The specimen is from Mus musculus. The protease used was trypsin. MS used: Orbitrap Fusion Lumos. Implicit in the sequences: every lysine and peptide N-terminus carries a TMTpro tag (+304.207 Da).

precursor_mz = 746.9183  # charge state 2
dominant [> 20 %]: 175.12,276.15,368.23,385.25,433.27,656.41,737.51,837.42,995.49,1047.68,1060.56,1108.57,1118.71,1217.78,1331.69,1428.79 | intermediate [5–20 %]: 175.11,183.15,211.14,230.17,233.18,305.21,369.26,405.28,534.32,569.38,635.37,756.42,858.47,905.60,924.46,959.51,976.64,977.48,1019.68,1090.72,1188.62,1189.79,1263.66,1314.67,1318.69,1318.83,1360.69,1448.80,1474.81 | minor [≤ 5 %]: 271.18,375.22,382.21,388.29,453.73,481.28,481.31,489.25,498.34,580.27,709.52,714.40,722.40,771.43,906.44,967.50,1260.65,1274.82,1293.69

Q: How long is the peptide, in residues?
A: The peptide is 11 residues long.

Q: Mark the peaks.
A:
mz,ion
175.12,y1 +R
385.25,y3 +PI
498.34,y4 +I
569.38,y5 +A
656.41,y6 +S
771.43,y7 +D
858.47,y8 +S
959.51,y9 +T
1060.56,y10 +T
433.27,b1 +Q
534.32,b2 +T
635.37,b3 +T
722.40,b4 +S
837.42,b5 +D
924.46,b6 +S
995.49,b7 +A
1108.57,b8 +I
271.18,y2-NH3
368.23,y3-NH3
481.31,y4-NH3
906.44,b6-H2O
977.48,b7-H2O
405.28,a1
967.50,a7
183.15,internal-IP-CO
211.14,internal-IP
305.21,tag ion

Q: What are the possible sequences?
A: QTTSDSAIPIR [0.99]

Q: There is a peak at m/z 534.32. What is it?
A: The signal at m/z 534.32 is annotated b2: the first 2 residues (QT), charge 1+.

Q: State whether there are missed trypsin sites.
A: Zero missed sites.

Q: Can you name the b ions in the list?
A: b1, b2, b3, b4, b5, b6, b7 and b8.